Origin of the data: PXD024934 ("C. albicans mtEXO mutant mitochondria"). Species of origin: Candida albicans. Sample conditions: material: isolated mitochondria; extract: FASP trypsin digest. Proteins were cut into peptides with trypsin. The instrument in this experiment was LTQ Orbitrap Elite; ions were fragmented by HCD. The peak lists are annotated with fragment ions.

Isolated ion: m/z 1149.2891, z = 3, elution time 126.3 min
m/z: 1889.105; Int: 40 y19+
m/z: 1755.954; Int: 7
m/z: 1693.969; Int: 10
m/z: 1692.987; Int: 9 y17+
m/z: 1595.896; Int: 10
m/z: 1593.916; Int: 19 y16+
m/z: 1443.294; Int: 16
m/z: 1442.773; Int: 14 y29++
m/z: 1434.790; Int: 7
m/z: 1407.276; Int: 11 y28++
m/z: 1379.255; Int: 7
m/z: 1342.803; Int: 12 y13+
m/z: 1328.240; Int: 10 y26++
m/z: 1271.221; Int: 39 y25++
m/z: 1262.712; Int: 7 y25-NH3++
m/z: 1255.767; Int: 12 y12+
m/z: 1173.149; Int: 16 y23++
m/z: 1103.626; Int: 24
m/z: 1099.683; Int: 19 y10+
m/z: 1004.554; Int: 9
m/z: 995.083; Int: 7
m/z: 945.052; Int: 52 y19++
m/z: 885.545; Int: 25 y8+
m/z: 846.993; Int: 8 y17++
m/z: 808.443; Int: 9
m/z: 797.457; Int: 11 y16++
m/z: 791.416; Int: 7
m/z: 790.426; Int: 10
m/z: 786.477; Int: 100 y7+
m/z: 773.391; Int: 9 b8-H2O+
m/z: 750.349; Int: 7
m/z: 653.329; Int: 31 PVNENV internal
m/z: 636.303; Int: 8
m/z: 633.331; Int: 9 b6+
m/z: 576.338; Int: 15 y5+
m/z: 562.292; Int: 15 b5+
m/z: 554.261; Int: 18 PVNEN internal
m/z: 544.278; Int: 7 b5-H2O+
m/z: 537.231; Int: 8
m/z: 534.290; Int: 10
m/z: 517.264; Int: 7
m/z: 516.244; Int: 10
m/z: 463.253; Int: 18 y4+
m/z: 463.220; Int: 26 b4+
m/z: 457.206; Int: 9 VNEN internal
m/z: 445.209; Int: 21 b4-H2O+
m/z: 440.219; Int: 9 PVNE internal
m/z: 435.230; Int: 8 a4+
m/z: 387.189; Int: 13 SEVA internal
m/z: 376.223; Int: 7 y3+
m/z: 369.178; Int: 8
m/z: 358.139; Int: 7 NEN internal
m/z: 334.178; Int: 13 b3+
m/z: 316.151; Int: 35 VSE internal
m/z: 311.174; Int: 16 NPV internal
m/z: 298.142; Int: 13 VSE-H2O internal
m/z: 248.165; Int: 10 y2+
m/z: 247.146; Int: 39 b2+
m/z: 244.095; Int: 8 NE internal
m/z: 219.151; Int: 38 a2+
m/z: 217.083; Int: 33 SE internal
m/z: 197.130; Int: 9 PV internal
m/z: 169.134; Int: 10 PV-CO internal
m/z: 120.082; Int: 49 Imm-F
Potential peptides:
* FVSEVAGTNPVNENVPVVGGHSGVTIVPLLSQTK, confident
Formula: C153H249N41O49; Calculated mass: 3444.8253 Da; Bonds covered: 20 of 33; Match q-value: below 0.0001; Precursor neutral mass: 3444.845 Da; Order not fixed by the main ion series: F1-V2, G7-T8, P10-V11, N12-V15, P16-V17, G19-H21, G23-V24, T25-I26, P28-L29, T33-K34